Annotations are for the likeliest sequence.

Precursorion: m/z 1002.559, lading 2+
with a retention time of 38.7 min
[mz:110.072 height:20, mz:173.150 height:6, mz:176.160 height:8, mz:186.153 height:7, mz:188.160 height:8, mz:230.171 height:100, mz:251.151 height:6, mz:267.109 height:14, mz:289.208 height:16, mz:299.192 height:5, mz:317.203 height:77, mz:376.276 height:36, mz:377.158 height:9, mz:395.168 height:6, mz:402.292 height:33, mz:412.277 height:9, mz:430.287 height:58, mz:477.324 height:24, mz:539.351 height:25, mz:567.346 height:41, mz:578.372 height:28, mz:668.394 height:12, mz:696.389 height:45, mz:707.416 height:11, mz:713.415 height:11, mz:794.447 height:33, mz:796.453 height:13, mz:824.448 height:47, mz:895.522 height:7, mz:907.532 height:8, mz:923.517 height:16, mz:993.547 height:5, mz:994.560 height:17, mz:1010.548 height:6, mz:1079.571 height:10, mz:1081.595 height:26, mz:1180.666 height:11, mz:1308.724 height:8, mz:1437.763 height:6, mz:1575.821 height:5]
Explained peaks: y1 +K(tmt) = 376.276 | y2 +T = 477.324 | y3 +T = 578.372 | y4 +E = 707.416 | y5 +S = 794.447 | y6 +I = 907.532 | y7 +S = 994.560 | y8 +S = 1081.595 | y9 +V = 1180.666 | y10 +Q = 1308.724 | y11 +E = 1437.763 | b1 +(tmt)-S = 317.203 | b2 +I = 430.287 | b3 +H = 567.346 | b4 +E = 696.389 | b5 +Q = 824.448 | b6 +V = 923.517 | b7 +S = 1010.548 | b2-H2O = 412.277 | b8-H2O = 1079.571 | a1 = 289.208 | a2 = 402.292 | a3 = 539.351 | a4 = 668.394 | a5 = 796.453 | a6 = 895.522 | prec-H2O 2+ = 993.547 | int. IH = 251.151 | int. HE = 267.109 | int. HEQ-H2O = 377.158 | int. HEQ = 395.168 | Imm-H = 110.072 | whole tag = 230.171
Shortlist:
  (tmt)-SIHEQVSSISETTK(tmt) (prob. 0.99)
PTMs: a TMT 6/10/11-plex tag on the N-terminus and a TMT 6/10/11-plex tag on K14; Chemical formula: C80[13C]8H148N20[15N]2O30; Calculated mass: 2003.0941 Da; Intensity explained: 94%; Measured neutral mass: 2003.103 Da; Order taken from the database: none

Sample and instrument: Sampled organism(s): Mus musculus. Sample conditions: material: skeletal muscle. The peptides come from proteins digested with trypsin. Data acquired on Q Exactive HF.